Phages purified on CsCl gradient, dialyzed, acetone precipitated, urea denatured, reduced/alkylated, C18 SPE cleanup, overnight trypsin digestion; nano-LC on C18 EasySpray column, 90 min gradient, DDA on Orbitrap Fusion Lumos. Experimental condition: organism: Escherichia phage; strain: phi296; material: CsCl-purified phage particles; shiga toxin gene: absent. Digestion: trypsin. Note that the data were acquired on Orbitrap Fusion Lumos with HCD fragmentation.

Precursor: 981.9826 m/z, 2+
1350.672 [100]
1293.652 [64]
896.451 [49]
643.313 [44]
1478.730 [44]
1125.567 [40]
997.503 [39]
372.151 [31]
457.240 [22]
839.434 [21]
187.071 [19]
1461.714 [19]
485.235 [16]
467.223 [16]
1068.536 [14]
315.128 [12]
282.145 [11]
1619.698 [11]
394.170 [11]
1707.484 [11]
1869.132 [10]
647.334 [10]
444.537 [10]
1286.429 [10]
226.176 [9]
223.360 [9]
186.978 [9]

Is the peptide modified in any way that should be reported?
No, none to report.

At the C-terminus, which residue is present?
R (arginine).

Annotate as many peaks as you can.
643.313 = y6, 839.434 = y8 +PV, 896.451 = y9 +G, 997.503 = y10 +T, 1068.536 = y11 +A, 1125.567 = y12 +G, 1293.652 = y14 +PA, 647.334 = y14²⁺, 1350.672 = y15 +G, 1478.730 = y16 +Q, 187.071 = b2 +GE, 315.128 = b3 +Q, 372.151 = b4 +G, 485.235 = b5 +I, 1461.714 = y16-NH3, 467.223 = b5-H2O, 457.240 = a5

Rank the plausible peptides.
{"GEQGIQGPAGATGPVGPQGER": "99%"}

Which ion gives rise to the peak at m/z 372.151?
At m/z 372.151 the ion is b4, which denotes the first 4 residues (GEQG), charge 1+.

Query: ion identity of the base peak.
What appears at m/z 1350.672 is y15, namely the last 15 residues (GPAGATGPVGPQGER), charge 1+.

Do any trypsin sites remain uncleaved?
The peptide contains none.